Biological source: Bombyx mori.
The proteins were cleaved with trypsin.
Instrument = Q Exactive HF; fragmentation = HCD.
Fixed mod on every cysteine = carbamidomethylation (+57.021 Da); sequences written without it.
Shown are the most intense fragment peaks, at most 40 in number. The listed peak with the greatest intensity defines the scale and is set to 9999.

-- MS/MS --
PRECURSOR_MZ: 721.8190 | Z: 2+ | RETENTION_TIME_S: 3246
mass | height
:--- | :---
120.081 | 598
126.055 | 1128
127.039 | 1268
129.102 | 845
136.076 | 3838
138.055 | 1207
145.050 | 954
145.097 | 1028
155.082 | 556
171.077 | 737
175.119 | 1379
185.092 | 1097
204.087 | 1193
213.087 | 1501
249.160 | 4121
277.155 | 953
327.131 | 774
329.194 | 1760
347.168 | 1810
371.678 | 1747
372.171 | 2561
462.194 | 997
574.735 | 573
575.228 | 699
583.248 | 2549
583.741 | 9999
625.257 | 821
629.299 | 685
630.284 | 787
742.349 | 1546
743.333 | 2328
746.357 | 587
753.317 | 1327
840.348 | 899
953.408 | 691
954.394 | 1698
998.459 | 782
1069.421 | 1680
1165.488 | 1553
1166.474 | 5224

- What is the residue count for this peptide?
  A total of 13 residues.

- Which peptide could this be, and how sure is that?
  YIPDNSGAYN[Deamidated]GDR (99%)

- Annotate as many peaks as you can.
    136.076 immonium Y
  175.119 y1
  185.092 internal-PD-CO
  213.087 internal-PD
  249.160 a2
  277.155 b2
  327.131 internal-PDN
  347.168 y3
  462.194 y4
  574.735 y11-H2O++
  575.228 y11-NH3++
  583.741 y11++
  625.257 y5
  753.317 y7
  840.348 y8
  954.394 y9
  1069.421 y10
  1166.474 y11

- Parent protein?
  Larval cuticle protein LCP-30 (LCP30, Q08738), residues 61 to 73; the same sequence is also encoded elsewhere (other genes: 1).